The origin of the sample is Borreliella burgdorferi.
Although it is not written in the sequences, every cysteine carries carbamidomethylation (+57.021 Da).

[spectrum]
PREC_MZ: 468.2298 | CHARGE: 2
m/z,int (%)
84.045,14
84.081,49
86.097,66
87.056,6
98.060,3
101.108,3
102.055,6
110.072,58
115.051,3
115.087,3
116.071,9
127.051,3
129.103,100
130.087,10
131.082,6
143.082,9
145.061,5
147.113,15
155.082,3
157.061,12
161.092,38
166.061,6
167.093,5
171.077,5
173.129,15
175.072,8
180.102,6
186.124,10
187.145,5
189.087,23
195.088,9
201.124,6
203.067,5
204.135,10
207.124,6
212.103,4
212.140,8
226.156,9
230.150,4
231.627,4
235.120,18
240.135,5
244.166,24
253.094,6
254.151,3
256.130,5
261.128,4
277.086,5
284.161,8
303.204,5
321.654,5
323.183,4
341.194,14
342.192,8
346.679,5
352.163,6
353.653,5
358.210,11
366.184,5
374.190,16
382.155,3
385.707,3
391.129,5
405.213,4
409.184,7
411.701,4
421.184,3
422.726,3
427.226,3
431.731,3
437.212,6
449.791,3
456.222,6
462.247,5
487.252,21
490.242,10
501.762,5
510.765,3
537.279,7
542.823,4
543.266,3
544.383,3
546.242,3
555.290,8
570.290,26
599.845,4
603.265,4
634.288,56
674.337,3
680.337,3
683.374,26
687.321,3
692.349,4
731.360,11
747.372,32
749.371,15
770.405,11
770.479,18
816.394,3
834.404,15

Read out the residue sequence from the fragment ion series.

Neutral precursor mass: 934.445 Da, from m/z 468.2298 at charge 2+.

From the C-terminus, the y series, with water plus one proton (19.018) as its origin:
y1 147.113: +128.095 = K
y2 244.166: +97.053 = P
y3 358.210: +114.044 = N
y4 487.252: +129.042 = E
y5 634.288: +147.036 = M(+15.99)
y6 747.372: +113.084 = L/I
y7 834.404: +87.032 = S
From the final y ion to the full peptide (MH+): 101.05 = T

The peptide in the match is TSLM[Oxidation]ENPK, at 934.443 Da by calculation. The mass differences alone cannot distinguish L from I.

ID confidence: confident, 99%
Annotation:
84.05,imm(E-H2O)
84.08,imm(K-NH3)
86.10,imm(L/I)
87.06,imm(N)
101.11,imm(K)
102.06,imm(E)
129.10,y1-H2O
130.09,y1-NH3
147.11,y1
161.09,a2
171.08,b2-H2O
189.09,b2
226.16,y2-H2O
244.17,y2
284.16,b3-H2O
342.19,y6-CH4SO++
358.21,y3
374.19,y6++
391.13,int(M[Oxidation]EN)
487.25,y4
570.29,y5-CH4SO
634.29,y5
683.37,y6-CH4SO
747.37,y6
770.41,y7-CH4SO
816.39,y7-H2O
834.40,y7